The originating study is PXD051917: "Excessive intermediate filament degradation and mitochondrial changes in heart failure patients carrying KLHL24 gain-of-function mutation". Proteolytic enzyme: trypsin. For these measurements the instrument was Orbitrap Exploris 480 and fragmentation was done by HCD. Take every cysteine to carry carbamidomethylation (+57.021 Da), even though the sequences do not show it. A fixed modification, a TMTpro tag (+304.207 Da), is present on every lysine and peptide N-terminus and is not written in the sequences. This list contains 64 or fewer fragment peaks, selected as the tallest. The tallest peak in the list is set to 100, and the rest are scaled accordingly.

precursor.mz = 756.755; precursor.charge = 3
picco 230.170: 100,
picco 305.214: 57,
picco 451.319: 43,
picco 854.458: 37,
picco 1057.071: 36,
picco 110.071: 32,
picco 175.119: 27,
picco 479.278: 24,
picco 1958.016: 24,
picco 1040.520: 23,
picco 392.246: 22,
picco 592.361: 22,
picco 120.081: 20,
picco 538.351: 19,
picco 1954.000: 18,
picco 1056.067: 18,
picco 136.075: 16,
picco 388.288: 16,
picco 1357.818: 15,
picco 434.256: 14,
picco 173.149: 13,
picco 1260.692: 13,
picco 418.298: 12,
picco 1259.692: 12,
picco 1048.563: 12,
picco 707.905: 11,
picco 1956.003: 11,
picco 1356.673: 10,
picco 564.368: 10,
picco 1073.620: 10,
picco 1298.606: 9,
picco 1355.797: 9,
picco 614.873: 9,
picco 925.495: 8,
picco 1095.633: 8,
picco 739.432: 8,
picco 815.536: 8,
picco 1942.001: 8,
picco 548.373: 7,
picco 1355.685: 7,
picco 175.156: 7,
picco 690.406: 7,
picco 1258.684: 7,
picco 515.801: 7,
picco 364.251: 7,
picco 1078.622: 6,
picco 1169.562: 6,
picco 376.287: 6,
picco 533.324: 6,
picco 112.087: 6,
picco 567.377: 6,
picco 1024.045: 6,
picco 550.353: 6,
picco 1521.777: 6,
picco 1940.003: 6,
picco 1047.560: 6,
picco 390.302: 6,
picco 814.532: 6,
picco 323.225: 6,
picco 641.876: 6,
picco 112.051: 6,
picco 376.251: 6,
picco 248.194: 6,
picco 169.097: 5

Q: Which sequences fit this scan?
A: SSIFDADEEKSK
Estimated confidence: confident

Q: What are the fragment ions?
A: imm(F) 120.081; intact tag 305.214; a1 364.251; b1 392.246; y1 451.319; b2 479.278; y2 538.351; y4++ 550.353; a3 564.368; b3 592.361; y5++ 614.873; y7++ 707.905; b4 739.432; b5 854.458; b6 925.495; b7 1040.520; b8 1169.562; b9 1298.606

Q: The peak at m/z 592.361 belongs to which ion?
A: m/z 592.361 is assigned as b3, that is, the first 3 residues (SSI), charge 1+.

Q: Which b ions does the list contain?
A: b1, b2, b3, b4, b5, b6, b7, b8 and b9.

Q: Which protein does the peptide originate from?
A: ADP-ribosylation factor-binding protein GGA2 (GGA2, Q9UJY4), residues 182 to 193.